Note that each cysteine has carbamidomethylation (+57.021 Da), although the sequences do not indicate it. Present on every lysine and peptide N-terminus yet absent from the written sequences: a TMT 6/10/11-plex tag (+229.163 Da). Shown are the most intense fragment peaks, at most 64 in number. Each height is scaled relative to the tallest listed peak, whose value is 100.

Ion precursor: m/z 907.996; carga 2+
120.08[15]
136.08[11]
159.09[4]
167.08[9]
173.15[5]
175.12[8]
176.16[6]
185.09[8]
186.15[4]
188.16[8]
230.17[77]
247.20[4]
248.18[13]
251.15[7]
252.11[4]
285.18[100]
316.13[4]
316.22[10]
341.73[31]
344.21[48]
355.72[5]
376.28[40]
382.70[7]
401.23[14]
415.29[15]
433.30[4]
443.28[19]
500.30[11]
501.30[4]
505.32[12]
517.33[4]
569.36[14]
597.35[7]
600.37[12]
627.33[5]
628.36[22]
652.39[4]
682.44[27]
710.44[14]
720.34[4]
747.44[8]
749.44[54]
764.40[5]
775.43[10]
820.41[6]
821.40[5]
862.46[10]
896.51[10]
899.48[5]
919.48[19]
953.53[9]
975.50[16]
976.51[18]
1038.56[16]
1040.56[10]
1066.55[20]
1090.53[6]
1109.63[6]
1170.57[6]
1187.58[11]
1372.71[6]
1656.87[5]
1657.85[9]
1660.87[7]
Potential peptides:
1. NVGQFSGFPFEK	high
Theoretical neutral mass: 1813.9769 Da; Explained intensity: 51%; Bond coverage: 11 of 11; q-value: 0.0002; Source protein: Protein DEK (DEK, P35659); Position in protein: 126-137; Species: Homo sapiens; Observed mass: 1813.977 Da; Order not shown by the fragments: none
Labelled peaks:
y1 +K 376.28
y2 +E 505.32
y3 +F 652.39
y4 +P 749.44
y5 +F 896.51
y6 +G 953.53
y7 +S 1040.56
y10 +GQF 1372.71
b1 +N 344.21
b2 +V 443.28
b3 +G 500.30
b4 +Q 628.36
b5 +F 775.43
b6 +S 862.46
b7 +G 919.48
b8 +F 1066.55
a1 316.22
a2 415.29
a4 600.37
a5 747.44
a8 1038.56
parent-NH3++ 899.48
immonium F 120.08
whole tag 230.17

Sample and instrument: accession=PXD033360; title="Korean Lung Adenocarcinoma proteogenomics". The biological material was derived from Homo sapiens. Conditions of this sample: material: lung tissue; clinical group: never-smoker lung adenocarcinoma without EGFR or ALK alteration; extract: tryptic peptides, high-pH reversed-phase fraction, global proteome; fraction: 17. The protein sample was treated with trypsin for digestion. Measured on Q Exactive (HCD).